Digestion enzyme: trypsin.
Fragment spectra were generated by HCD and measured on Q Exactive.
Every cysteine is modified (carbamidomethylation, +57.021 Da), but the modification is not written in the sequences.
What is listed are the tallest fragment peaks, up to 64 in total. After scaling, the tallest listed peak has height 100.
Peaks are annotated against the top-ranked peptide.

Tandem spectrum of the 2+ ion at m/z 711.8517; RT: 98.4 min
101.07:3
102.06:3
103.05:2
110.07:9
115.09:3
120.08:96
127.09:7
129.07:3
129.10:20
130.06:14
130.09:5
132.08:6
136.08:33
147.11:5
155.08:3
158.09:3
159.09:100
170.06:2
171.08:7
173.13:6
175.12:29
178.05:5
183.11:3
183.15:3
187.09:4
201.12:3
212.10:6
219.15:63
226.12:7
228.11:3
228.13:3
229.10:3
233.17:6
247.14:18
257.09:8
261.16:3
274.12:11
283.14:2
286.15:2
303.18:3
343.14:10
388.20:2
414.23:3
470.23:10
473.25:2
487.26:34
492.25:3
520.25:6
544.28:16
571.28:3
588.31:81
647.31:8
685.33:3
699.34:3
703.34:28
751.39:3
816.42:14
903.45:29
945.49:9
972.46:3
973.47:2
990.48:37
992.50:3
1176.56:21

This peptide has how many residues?
Length: 12 residues.

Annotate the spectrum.
175.12 y1 +R
303.18 y2 +Q
487.26 y4 +PS
588.31 y5 +T
703.34 y6 +D
816.42 y7 +L
903.45 y8 +S
990.48 y9 +S
1176.56 y10 +W
247.14 b2 +FV
158.09 y1-NH3
286.15 y2-NH3
470.23 y4-NH3
571.28 y5-NH3
685.33 y6-H2O
219.15 a2
173.13 int(SL-CO)
183.11 int(SL-H2O)
201.12 int(SL)
274.12 int(WS)
101.07 Imm-Q
120.08 Imm-F
159.09 Imm-W

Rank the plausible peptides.
FVWSSLDTPSQR (near certain, 99%)

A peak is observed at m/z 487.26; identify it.
The annotation at m/z 487.26 is y4, which stands for the last 4 residues (PSQR), charge 1+.

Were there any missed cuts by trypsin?
No site was missed.